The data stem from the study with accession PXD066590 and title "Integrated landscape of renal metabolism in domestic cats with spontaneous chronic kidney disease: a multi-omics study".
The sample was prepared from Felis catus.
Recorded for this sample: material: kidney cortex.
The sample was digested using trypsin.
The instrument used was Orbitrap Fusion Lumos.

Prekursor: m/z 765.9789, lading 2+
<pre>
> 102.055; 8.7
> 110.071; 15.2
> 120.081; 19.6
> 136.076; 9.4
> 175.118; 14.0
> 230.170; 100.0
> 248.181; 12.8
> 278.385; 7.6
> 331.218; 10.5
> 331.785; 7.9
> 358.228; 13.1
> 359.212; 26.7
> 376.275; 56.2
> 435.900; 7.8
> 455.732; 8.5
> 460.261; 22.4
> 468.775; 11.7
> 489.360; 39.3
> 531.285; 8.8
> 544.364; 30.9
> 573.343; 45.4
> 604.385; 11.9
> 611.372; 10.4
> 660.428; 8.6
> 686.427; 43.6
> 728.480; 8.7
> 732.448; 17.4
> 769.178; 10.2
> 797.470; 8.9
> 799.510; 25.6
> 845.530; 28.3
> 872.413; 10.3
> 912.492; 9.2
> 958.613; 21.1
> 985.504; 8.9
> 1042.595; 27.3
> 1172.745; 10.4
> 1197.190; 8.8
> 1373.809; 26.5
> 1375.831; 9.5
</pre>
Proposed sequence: (+229.16)-ETIIIQDLK(+229.16) (99%)
PTMs: a TMT 6/10/11-plex tag on the N-terminus and a TMT 6/10/11-plex tag on K9
Elemental formula: C64[13C]8H125N13[15N]2O20
Cleavages seen: 8 of 8
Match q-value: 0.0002
Protein: Early endosome antigen 1 (EEA1, A0ABI7XHW7)
Position in protein: 202-210
Taxon: Felis catus
Annotated peaks: 102.06 -> E immonium; 230.17 -> tag ion; 331.22 -> a(1); 359.21 -> b(1); 376.28 -> y(1); 460.26 -> b(2); 489.36 -> y(2); 573.34 -> b(3); 604.39 -> y(3); 686.43 -> b(4); 732.45 -> y(4); 799.51 -> b(5); 845.53 -> y(5); 958.61 -> y(6); 1042.60 -> b(7); 1172.75 -> y(8)